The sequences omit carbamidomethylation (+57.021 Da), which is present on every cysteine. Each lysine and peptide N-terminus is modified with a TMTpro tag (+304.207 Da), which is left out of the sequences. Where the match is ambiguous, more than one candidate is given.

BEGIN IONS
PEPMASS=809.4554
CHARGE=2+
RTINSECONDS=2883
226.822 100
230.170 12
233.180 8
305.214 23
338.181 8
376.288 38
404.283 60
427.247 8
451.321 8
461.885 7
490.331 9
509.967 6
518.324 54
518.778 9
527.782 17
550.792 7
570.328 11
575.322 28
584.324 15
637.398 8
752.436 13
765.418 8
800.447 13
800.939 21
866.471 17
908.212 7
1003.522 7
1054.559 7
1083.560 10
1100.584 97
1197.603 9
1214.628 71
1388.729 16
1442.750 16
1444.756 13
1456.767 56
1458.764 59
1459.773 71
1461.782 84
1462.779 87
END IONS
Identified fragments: y2 (338.181), y6 (765.418), y7 (866.471), y8 (1003.522), y9 (1100.584), y9(2+) (550.792), y10 (1214.628), b1 (404.283), b2 (518.324), b4 (752.436), b5(2+) (427.247), b7 (1054.559), b7(2+) (527.782), b8(2+) (584.324), y9-NH3 (1083.560), y10-NH3 (1197.603), b7-H2O(2+) (518.778), b8-H2O(2+) (575.322), a1 (376.288), a2 (490.331), precursor-H2O(2+) (800.447), precursor-NH3(2+) (800.939), cleaved tag (305.214)
Suggested sequence: VNPHTNSLIYR
Conf.: high
Molecular formula: C66[13C]7H117N19[15N]2O20; Calculated monoisotopic mass: 1616.8959 Da; Intensity explained: 49%; Backbone bonds with an ion: 8 of 10; Species: Bdellovibrio bacteriovorus

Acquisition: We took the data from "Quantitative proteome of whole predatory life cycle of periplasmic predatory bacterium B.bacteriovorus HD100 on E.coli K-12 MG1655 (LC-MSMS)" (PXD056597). Source organism: Bdellovibrio bacteriovorus HD100. Sample conditions: strain: HD100 and K-12 MG1655; material: cell pellet; genotype: wild type; medium: Ca/HEPES buffer. enzyme=trypsin. MS instrument: Orbitrap Fusion Lumos.